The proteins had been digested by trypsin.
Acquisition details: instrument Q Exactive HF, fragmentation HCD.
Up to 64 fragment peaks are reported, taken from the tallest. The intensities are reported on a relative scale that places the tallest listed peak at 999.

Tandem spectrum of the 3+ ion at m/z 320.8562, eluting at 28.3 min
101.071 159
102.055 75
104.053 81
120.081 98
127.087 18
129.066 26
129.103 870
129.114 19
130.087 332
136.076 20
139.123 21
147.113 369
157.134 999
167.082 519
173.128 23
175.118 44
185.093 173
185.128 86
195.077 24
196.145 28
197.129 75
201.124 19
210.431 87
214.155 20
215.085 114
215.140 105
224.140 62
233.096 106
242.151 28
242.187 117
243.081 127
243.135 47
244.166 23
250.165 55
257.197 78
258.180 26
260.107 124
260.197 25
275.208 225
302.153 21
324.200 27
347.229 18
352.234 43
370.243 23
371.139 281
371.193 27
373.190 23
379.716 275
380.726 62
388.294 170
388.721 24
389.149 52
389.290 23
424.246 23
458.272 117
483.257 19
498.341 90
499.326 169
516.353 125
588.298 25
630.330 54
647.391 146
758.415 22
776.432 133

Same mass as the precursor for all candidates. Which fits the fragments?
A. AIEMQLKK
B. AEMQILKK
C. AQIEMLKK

A, namely AIEMQLKK.

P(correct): 99%
Fragment ions: imm. Q = 101.071 | imm. E = 102.055 | imm. M = 104.053 | y1-H2O = 129.103 | y1-NH3 = 130.087 | y1 = 147.113 | a2 = 157.134 | b2 = 185.128 | internal QL-CO = 214.155 | internal IE-CO = 215.140 | internal QL = 242.151 | internal LK = 242.187 | internal IE = 243.135 | y4-NH3++ = 250.165 | y2-H2O = 257.197 | y2-NH3 = 258.180 | internal MQ = 260.107 | y2 = 275.208 | y5++ = 324.200 | internal QLK = 370.243 | internal EMQ-H2O = 371.139 | internal MQL = 373.190 | y6-H2O++ = 379.716 | y3 = 388.294 | y6++ = 388.721 | internal EMQ = 389.149 | y4-H2O = 498.341 | y4-NH3 = 499.326 | y4 = 516.353 | y5 = 647.391 | y6-H2O = 758.415 | y6 = 776.432